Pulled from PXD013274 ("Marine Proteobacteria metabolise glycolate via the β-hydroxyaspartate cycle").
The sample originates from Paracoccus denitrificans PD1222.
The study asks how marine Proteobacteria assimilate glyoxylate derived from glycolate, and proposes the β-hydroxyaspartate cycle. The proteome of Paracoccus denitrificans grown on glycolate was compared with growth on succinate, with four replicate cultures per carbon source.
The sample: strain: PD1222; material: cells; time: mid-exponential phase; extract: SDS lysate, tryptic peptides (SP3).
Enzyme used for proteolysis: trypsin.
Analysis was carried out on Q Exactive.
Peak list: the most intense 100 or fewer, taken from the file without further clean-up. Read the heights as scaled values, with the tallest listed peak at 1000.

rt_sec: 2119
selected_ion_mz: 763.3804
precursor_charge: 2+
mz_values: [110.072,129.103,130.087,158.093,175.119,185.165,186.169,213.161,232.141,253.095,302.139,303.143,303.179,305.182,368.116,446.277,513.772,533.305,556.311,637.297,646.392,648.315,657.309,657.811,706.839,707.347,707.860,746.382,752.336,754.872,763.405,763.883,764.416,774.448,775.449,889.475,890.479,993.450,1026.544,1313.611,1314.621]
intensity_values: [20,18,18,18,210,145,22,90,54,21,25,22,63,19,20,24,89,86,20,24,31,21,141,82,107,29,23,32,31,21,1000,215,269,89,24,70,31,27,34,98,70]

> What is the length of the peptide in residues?
It has 14 residues.

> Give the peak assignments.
{"175.119": "y1", "446.277": "y4", "533.305": "y5", "646.392": "y6", "774.448": "y7", "889.475": "y8", "1026.544": "y9", "513.772": "y9²⁺", "1313.611": "y12", "657.309": "y12²⁺", "706.839": "y13²⁺", "213.161": "b2", "637.297": "b6", "993.450": "b9", "158.093": "y1-NH3", "185.165": "a2", "754.872": "precursor-NH3²⁺", "253.095": "int DH", "110.072": "imm. H", "186.169": "a2 13C", "657.811": "y12²⁺ 13C", "707.347": "y13²⁺ 13C", "775.449": "y7 13C", "890.479": "y8 13C", "1314.621": "y12 13C"}

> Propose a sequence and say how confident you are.
IVGDDHDQISASIR, 90%